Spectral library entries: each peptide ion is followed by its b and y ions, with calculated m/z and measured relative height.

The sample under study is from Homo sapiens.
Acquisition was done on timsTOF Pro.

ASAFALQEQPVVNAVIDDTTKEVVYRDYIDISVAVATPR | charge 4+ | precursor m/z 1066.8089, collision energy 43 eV
448.219 61 b5
561.303 100 b6
614.362 94 y6
689.362 29 b7
800.462 38 y8
818.404 14 b8
946.463 32 b9
1142.584 98 b11
1345.190 55 b25++
1561.822 15 y28++

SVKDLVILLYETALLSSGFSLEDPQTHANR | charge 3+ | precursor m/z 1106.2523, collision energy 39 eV
412.212 85 y7++
543.314 82 b5
642.382 37 b6
755.466 100 b7
823.382 55 y15++
823.417 50 y7
868.550 29 b8
981.634 12 b9
1125.635 61 b21++
1168.561 67 y21++
1225.103 80 y22++
1267.603 66 y11
1281.645 43 y23++
1338.187 13 y24++
1387.722 57 y25++
1445.825 10 b13
1671.993 27 b15

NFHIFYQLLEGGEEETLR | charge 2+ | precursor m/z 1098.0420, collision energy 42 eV
512.262 65 b4
518.293 100 y4
822.393 65 b6
890.421 58 y8
1373.691 51 y12
1683.822 14 y14

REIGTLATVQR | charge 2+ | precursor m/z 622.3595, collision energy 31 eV
303.178 39 y2
399.235 71 b3
402.246 49 y3
503.294 53 y4
557.304 20 b5
741.425 46 b7
788.462 60 y7
845.484 100 y8
941.541 33 b9
958.568 10 y9
1069.600 10 b10
1087.611 80 y10

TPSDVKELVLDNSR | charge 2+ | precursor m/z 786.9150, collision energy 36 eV
376.194 100 y3
401.167 47 b4
491.221 47 y4
500.235 22 b5
604.305 43 y5
628.330 30 b6
757.373 11 b7
816.457 14 y7
870.457 35 b8
945.500 45 y8
1073.595 34 y9
1172.663 41 y10
1197.636 26 b11
1287.690 34 y11

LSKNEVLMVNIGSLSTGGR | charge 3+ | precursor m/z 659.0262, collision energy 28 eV
289.162 9 y3
390.210 22 y4
392.732 21 b7++
443.261 36 b4
458.252 75 b8++
477.242 75 y5
507.786 35 b9++
530.791 78 y11++
564.808 68 b10++
572.304 50 b5
590.326 39 y6
671.372 68 b6
677.358 100 y7
734.379 25 y8
784.456 37 b7
847.463 53 y9
915.497 33 b8
961.506 47 y10
1014.565 48 b9
1128.608 9 b10
1191.615 25 y12

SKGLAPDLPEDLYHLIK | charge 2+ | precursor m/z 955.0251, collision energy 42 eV
457.277 100 b5
669.357 58 b7
782.441 49 b8
1127.609 11 y9
1240.694 39 y10
1452.773 11 y12

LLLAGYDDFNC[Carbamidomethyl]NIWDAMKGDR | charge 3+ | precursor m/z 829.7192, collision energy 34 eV
227.175 92 b2
340.259 67 b3
347.167 81 y3
411.297 35 b4
468.318 69 b5
475.262 42 y4
489.727 23 y8++
603.290 46 y10++
677.340 48 y6
683.306 49 y11++
740.327 75 y12++
746.408 22 b7
792.367 22 y7
861.435 22 b8
871.375 38 y14++
928.888 79 y15++
978.446 39 y8
1008.504 44 b9
1010.420 49 y16++
1038.931 100 y17++
1074.449 26 y18++
1122.547 45 b10
1130.991 95 y19++
1187.533 27 y20++
1205.573 50 y10

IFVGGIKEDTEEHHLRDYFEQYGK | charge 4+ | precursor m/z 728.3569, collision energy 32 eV
261.160 26 b2
360.228 22 b3
367.198 12 y3
474.271 9 b5
495.256 45 y4
603.283 27 y9++
624.299 17 y5
659.825 19 y10++
659.830 4 b12++
715.450 4 b7
728.354 69 y11++
728.359 100 b13++
796.884 20 y12++
796.889 27 b14++
844.493 11 b8
853.431 5 b15++
861.405 45 y13++
934.430 22 y7
959.520 27 b9
976.450 27 y15++
1033.964 31 y16++
1098.485 17 y17++
1162.533 4 y18++
1189.610 8 b11
1205.559 10 y9
1208.582 25 b20++
1219.075 10 y19++
1276.096 25 y21++
1318.652 22 b12
1455.711 19 b13

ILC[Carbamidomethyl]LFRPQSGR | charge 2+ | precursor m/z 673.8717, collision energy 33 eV
227.175 100 b2
387.206 52 b3
544.284 92 y5
803.460 82 b6
960.537 94 y8
1120.568 15 y9
1172.625 38 b10

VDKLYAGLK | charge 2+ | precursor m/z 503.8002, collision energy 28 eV
343.198 100 b3
388.255 97 y4
456.282 31 b4
551.319 17 y5
664.403 80 y6
747.404 83 b7
792.498 84 y7
907.525 41 y8

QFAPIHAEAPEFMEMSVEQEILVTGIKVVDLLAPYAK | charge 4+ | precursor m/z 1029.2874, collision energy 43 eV
478.266 85 y4
483.246 62 b9++
549.303 31 y5
662.387 100 y6
669.828 78 b12++
735.348 62 b13++
744.445 69 y14++
765.404 65 b7
775.471 66 y7
799.869 90 b14++
865.389 54 b15++
890.498 90 y8
894.447 15 b8
907.063 59 y17++
965.484 68 b9
971.585 32 y18++
989.567 41 y9
1035.614 79 y19++
1088.635 13 y10
1100.135 46 y20++
1149.670 68 y21++
1191.579 79 b11
1193.186 66 y22++
1258.706 37 y23++
1323.227 60 y24++
1338.648 44 b12
1388.747 15 y25++
1487.883 29 y14
1586.952 37 y15
1598.731 13 b14

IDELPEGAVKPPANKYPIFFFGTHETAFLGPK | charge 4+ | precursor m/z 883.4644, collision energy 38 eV
229.118 17 b2
301.187 47 y3
358.161 100 b3
471.245 54 b4
652.835 63 y12++
799.904 41 y14++
825.399 8 b8
856.446 20 y15++
861.957 42 b16++
904.972 63 y16++
986.504 41 y17++
1107.573 20 y19++
1157.595 16 y11
1240.144 28 y22++
1304.192 37 y23++
1417.755 23 y26++

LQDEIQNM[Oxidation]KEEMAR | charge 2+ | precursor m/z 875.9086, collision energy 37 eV
357.177 48 b3
377.197 98 y3
486.219 100 b4
506.239 57 y4
599.304 70 b5
635.282 26 y5
763.377 45 y6
910.412 49 y7
1024.455 22 y8
1152.514 62 y9
1505.661 11 b12